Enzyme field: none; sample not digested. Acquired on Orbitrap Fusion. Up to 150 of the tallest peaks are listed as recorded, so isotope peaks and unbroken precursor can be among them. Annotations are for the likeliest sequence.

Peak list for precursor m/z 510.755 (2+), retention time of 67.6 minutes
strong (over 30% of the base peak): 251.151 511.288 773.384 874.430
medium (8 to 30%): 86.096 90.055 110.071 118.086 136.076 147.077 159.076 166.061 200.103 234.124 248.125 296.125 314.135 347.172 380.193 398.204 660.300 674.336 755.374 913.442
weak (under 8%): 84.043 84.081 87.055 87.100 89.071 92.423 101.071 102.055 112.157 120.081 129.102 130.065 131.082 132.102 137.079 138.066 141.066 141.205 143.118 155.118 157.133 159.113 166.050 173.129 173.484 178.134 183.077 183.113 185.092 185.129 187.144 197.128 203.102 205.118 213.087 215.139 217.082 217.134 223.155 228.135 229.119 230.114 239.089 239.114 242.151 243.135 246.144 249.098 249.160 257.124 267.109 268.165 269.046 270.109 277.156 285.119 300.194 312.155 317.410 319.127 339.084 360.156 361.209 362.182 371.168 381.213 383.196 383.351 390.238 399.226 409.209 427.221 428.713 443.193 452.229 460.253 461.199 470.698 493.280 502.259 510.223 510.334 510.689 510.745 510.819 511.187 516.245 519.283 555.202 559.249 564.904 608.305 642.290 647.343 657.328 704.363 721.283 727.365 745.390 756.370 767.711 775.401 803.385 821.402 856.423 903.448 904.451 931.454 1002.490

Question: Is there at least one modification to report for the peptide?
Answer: None to report.

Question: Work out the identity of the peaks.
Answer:
y(1) +A 90.06
y(2) +G 147.08
y(3) +T 248.13
y(4) +I 361.21
y(7) +PDT 674.34
y(8) +F 821.40
b(2) +AQ 200.10
b(3) +F 347.17
b(5) +PD 559.25
b(6) +T 660.30
b(7) +I 773.38
b(8) +T 874.43
b(9) +G 931.45
y(3)-H2O 230.11
b(2)-NH3 183.08
b(6)-H2O 642.29
b(7)-H2O 755.37
b(8)-H2O 856.42
b(9)-H2O 913.44
a(7) 745.39
int. TG-CO 131.08
int. TG-H2O 141.07
int. TG 159.08
int. PD-CO 185.09
int. TI-CO 187.14
int. TI-H2O 197.13
int. PD 213.09
int. TI 215.14
int. DT 217.08
int. PDT-H2O 296.13
int. PDT 314.14
int. FPD 360.16
int. PDTI 427.22
immonium Q-NH3 84.04
immonium L/I 86.10
immonium Q 101.07
immonium F 120.08
immonium L/I M+1 87.10

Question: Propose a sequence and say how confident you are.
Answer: AQFPDTITGA, 99%